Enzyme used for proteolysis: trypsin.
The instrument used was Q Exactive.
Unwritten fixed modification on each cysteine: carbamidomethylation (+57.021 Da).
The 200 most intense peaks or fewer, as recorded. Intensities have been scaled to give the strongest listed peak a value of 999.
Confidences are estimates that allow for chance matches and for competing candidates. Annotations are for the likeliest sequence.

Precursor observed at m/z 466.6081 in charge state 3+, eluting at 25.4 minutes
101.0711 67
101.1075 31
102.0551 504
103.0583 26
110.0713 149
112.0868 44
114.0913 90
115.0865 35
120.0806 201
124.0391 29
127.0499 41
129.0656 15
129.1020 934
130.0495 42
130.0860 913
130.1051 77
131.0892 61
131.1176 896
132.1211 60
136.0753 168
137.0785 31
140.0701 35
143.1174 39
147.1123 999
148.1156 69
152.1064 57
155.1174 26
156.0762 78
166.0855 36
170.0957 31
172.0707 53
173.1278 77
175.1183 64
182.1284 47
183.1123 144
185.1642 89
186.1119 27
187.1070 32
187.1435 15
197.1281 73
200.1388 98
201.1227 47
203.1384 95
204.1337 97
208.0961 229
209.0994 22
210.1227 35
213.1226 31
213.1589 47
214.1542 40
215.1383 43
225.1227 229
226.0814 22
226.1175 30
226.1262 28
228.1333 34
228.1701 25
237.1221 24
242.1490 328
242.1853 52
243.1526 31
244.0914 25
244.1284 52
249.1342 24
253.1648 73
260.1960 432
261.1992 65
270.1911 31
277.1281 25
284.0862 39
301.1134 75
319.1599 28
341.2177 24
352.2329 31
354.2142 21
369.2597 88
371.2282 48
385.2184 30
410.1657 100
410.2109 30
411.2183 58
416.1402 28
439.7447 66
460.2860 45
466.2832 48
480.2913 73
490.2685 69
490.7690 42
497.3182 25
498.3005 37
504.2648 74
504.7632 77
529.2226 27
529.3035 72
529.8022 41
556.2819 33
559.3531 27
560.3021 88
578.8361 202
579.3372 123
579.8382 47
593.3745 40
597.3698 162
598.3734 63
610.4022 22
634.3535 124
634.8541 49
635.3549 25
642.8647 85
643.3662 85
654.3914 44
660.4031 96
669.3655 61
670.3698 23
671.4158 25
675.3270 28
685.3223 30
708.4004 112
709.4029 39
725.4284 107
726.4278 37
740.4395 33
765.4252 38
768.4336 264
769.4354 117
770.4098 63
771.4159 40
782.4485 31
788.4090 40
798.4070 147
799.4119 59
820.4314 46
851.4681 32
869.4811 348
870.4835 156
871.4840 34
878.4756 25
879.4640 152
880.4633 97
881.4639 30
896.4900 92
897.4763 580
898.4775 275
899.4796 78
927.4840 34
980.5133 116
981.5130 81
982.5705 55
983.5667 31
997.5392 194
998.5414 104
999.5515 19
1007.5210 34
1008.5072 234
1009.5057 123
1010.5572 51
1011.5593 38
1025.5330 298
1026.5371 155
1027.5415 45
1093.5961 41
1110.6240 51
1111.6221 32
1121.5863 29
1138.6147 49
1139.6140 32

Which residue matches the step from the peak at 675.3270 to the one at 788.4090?
Between the peaks lies a gap of 113.0820, matching leucine or isoleucine (L/I), for which the residue mass is 113.0841.

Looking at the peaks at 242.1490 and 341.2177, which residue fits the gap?
Gap 99.0687: valine (V), residue mass 99.0684.

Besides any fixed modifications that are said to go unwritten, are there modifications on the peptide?
The answer is no.

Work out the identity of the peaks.
147.1123 is y1 +K, 260.1960 is y2 +I, 560.3021 is y5 +GNE, 675.3270 is y6 +D, 788.4090 is y7 +L, 529.3035 is y9^2+ +LR, 578.8361 is y10^2+ +V, 642.8647 is y11^2+ +Q, 242.1490 is b2 +LQ, 341.2177 is b3 +V, 610.4022 is b5 +LR, 1138.6147 is b10, 129.1020 is y1-H2O, 130.0860 is y1-NH3, 242.1853 is y2-H2O, 371.2282 is y3-H2O, 927.4840 is y8-NH3, 634.3535 is y11-NH3^2+, 225.1227 is b2-NH3, 593.3745 is b5-NH3, 1121.5863 is b10-NH3, 214.1542 is a2, 1110.6240 is a10, 301.1134 is int GNE, 369.2597 is int VLR, 385.2184 is int RLD, 416.1402 is int DGNE, 497.3182 is int QVLR, 498.3005 is int LRLD, 101.0711 is Q immonium, 101.1075 is K immonium, 102.0551 is E immonium, 112.0868 is R-NH3 immonium, 103.0583 is E immonium isotope, 130.1051 is y1-H2O isotope, 131.0892 is y1-NH3 isotope, 148.1156 is y1 isotope, 226.1262 is b2-NH3 isotope, 243.1526 is b2 isotope, 261.1992 is y2 isotope, 529.8022 is y9^2+ isotope, 579.3372 is y10^2+ isotope, 579.8382 is y10^2+ 2nd isotope, 634.8541 is y11-NH3^2+ isotope, 635.3549 is y11-NH3^2+ 2nd isotope, 643.3662 is y11^2+ isotope, 1111.6221 is a10 isotope, 1139.6140 is b10 isotope

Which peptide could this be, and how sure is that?
1. LQVLRLDGNEIK - 0.98

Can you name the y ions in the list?
y1, y2, y5, y6, y7, y9, y10 and y11.

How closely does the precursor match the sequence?
Theory gives m/z 466.6085; the error is then -1.0 ppm.